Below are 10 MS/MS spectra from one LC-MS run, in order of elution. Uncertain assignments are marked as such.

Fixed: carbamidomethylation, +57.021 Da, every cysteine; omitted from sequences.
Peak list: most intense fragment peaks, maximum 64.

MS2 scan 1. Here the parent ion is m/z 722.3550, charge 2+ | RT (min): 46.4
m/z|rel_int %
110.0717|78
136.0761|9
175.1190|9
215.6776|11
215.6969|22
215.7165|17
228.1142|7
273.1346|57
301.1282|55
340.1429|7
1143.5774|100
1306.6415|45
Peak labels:
175.1190,y1 +R
1143.5774,y10
1306.6415,y11 +Y
301.1282,b2 +HY
340.1429,b3-H2O
273.1346,a2
110.0717,immonium H
136.0761,immonium Y
Match: HYGSNYSIAYLR [0.90]
Formula: C66H94N18O19 | Explained intensity: 86% | Protein: Peptide cleavage/export ABC transporter (IGS65_006450, A0AAX1K0V4) | Location: 72-83

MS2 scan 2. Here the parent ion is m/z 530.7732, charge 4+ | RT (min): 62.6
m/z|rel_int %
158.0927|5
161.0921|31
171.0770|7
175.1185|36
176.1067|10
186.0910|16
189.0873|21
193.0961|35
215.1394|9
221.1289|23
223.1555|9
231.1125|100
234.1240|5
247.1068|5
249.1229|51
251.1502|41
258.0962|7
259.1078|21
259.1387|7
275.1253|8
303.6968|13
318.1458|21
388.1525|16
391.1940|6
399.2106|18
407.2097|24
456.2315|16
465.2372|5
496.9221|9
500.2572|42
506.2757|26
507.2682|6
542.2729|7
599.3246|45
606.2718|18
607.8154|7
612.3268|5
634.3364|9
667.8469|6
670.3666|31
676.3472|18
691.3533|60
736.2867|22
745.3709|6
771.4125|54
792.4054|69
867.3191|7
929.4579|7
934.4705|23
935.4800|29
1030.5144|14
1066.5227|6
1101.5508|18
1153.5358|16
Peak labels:
175.1185,y1 +R
407.2097,y3 +MT
506.2757,y4 +V
634.3364,y5 +Q
691.3533,y6 +G
792.4054,y7 +T
929.4579,y8 +H
465.2372,y8(2+)
1030.5144,y9 +T
1101.5508,y10 +A
607.8154,y11(2+) +L
676.3472,y12(2+) +H
496.9221,y13(3+) +H
158.0927,y1-NH3
259.1387,y2-NH3
456.2315,y8-H2O(2+)
542.2729,y10-H2O(2+)
667.8469,y12-NH3(2+)
259.1078,b2-H2O
388.1525,b3-H2O
249.1229,a2
Match: EFELLHHLATHTGQVMTR [0.99]
Formula: C93H146N28O27S | Explained intensity: 38% | Protein: Transcriptional regulatory protein WalR (covR, Q93MY4) | Location: 164-181
Likely also present: STFTSMYTAVTSHR/3 at m/z 530.25, with b2 189.0873, y3 399.2106, y4 500.2572, y5 599.3246, y6 670.3666, y7 771.4125, y8 934.4705

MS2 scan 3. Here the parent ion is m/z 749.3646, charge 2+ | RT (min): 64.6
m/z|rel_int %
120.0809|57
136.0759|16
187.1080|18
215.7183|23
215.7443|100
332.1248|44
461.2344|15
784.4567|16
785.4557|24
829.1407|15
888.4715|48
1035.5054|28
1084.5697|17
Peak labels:
461.2344,y5
888.4715,y10
1035.5054,y11 +M[+15.9949]
332.1248,b3-H2O
120.0809,immonium F
Match: DSFIM[+15.9949]SGAVIGEGAK [0.60]; alternatively something unlisted [0.40]

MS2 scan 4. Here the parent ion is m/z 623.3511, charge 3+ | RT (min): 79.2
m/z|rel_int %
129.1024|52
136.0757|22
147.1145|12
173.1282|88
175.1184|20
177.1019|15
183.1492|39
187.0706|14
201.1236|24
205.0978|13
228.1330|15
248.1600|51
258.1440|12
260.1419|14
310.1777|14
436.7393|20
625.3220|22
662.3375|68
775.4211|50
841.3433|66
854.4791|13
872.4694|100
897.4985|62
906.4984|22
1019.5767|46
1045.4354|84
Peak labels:
147.1145,y1 +K
248.1600,y2 +T
662.3375,y6
775.4211,y7 +L
872.4694,y8 +P
436.7393,y8(2+)
897.4985,b8
129.1024,y1-H2O
625.3220,int(PLGELD)
Match: LKQIEGLDVPLGELDTK [0.90]
Formula: C83H142N20O28 | Explained intensity: 46% | Protein: Bifunctional protein PyrR (pyrR, Q8DUP7) | Location: 53-69

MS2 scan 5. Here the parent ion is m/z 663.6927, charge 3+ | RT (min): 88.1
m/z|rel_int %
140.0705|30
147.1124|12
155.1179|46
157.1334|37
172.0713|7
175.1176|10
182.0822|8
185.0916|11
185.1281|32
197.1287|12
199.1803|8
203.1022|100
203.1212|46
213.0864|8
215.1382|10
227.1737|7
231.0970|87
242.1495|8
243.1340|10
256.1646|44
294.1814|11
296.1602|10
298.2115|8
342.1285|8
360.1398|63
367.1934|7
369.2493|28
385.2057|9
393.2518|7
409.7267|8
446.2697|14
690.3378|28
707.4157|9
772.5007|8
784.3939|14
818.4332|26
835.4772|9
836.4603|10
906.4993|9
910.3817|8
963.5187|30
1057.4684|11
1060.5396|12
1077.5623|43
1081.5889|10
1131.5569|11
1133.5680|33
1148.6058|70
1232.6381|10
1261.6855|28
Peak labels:
147.1124,y1 +K
294.1814,y2 +F
393.2518,y3 +V
197.1287,y3(2+)
707.4157,y6 +ADK
835.4772,y7 +Q
906.4993,y8 +A
963.5187,y9 +G
1077.5623,y10 +N
1148.6058,y11 +A
1261.6855,y12 +L
231.0970,b2 +TE
360.1398,b3 +E
818.4332,y7-NH3
409.7267,y7-NH3(2+)
1060.5396,y10-NH3
213.0864,b2-H2O
342.1285,b3-H2O
203.1022,a2
157.1334,int(IA-CO)
172.0713,int(NG)
185.1281,int(IA)
199.1803,int(LL-CO)
215.1382,int(EI-CO)
227.1737,int(LL)
243.1340,int(EI)
256.1646,int(IAA)
298.2115,int(ALL)
369.2493,int(IAAL)
385.2057,int(EIAA)
Match: TEEIAALLANGAQADKVFK [0.99]
Formula: C88H145N23O29 | Explained intensity: 69% | Protein: CppA family protein (IGS65_005875, A0AAX1K0A5) | Location: 83-101

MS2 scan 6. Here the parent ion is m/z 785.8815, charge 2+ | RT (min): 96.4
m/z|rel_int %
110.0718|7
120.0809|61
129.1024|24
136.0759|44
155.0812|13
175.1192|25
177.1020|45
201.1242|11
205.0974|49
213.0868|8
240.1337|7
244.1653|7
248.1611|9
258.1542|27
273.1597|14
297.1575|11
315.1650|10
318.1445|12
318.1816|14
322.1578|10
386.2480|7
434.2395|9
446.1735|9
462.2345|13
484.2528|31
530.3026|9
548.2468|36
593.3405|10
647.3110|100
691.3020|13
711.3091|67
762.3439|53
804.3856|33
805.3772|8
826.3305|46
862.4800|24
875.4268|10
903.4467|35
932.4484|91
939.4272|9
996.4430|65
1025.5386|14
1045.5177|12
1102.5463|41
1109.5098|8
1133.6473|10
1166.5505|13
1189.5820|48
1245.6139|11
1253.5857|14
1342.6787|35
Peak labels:
175.1192,y1 +R
322.1578,y2 +M[+15.9949]
548.2468,y4 +PE
711.3091,y5 +Y
826.3305,y6 +D
939.4272,y7 +I
996.4430,y8 +G
1166.5505,y10 +GL
1253.5857,y11 +S
205.0974,b2 +GF
318.1816,b3 +L
462.2345,b5 +SG
258.1542,y2-CH4SO
484.2528,y4-CH4SO
647.3110,y5-CH4SO
762.3439,y6-CH4SO
875.4268,y7-CH4SO
932.4484,y8-CH4SO
1189.5820,y11-CH4SO
1102.5463,b11-H2O
177.1020,a2
434.2395,a5
201.1242,int(LS)
315.1650,int(SGLG)
120.0809,immonium F
136.0759,immonium Y
Match: GFLSGLGIDYPEM[+15.9949]R [0.99]
Formula: C70H107N17O22S | Explained intensity: 73% | Protein: Penicillin-binding protein 1a membrane carboxypeptidase (pbp1a, Q8DVL4) | Location: 441-454

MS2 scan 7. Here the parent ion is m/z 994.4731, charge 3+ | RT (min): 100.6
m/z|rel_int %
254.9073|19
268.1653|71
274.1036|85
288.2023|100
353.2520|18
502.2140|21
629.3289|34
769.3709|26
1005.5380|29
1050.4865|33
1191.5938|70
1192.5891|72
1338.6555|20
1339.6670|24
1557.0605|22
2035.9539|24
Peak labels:
288.2023,y2 +IR
629.3289,y5 +PED
1005.5380,y8 +FKT
1050.4865,y17(2+)
274.1036,b3 +TGD
502.2140,b5 +LD
769.3709,b8 +PAV
2035.9539,y17-CH4SO
268.1653,int(PAV)
Match: TGDLDPAVIPYLM[+15.9949]DNTEDFKTPEDIR [0.90]
Formula: C130H201N31O47S | Explained intensity: 63% | Protein: Acetate kinase (ackA, Q8DS57) | Location: 241-266

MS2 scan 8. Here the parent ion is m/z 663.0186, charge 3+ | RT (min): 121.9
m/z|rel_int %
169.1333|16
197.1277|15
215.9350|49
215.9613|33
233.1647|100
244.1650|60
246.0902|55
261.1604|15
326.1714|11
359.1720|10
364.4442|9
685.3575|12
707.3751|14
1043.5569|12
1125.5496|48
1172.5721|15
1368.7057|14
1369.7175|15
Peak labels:
244.1650,y2 +PK
1043.5569,y8
1368.7057,y11 +PVE
261.1604,b2 +FI
233.1647,a2
169.1333,int(PV-CO)
197.1277,int(PV)
246.0902,int(MN)
326.1714,int(PVE)
359.1720,int(IMN)
1369.7175,y11 isotope
Match: FIMNLPVEFFDKYVPK [0.90]
Formula: C98H143N19O23S | Explained intensity: 64% | Protein: Isoprenyl transferase (uppS, Q8DSJ7) | Location: 83-98

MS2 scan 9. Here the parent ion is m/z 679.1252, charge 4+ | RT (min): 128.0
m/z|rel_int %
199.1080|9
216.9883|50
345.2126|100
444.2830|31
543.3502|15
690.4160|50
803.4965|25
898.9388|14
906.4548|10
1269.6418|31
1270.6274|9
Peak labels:
345.2126,y3 +PTK
444.2830,y4 +V
543.3502,y5 +V
690.4160,y6 +F
803.4965,y7 +L
1269.6418,b11
906.4548,b16(2+)
199.1080,int(PT)
Match: IKAYHDLEDALKDIDAVLFVVPTK [0.90]
Formula: C126H201N29O37 | Explained intensity: 79% | Protein: Glycerol-3-phosphate dehydrogenase [NAD(P)+] (gpsA, Q93D83) | Location: 61-84

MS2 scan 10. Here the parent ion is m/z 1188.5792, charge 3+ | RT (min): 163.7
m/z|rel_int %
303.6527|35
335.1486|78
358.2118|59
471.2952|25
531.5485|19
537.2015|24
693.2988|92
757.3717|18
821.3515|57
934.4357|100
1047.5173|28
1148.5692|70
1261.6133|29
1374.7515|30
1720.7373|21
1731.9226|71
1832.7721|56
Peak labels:
335.1486,y2 +CR
537.2015,y4 +SD
693.2988,y6 +GV
821.3515,y7 +Q
934.4357,y8 +I
1047.5173,y9 +L
1148.5692,y10 +T
1374.7515,y12 +LL
1731.9226,y15 +PLF
1832.7721,b15
358.2118,int(PLF)
471.2952,int(LPLF)
Match: FAYTYDKNEEEEAELPLFLLTLIQGVSDCR [0.90]
Formula: C160H243N37O53S | Explained intensity: 85% | Protein: Transcription antitermination protein NusB (nusB, Q8DSE9) | Location: 35-64

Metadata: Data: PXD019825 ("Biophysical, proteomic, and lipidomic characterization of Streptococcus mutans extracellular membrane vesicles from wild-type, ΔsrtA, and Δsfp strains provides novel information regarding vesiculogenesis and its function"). Sample origin: Streptococcus mutans serotype C. Conditions of this sample: material: cytoplasmic membrane; medium: Terleckyj defined medium; genotype: sfp deletion. Digestion: trypsin. The experiment used Q Exactive HF as its mass spectrometer.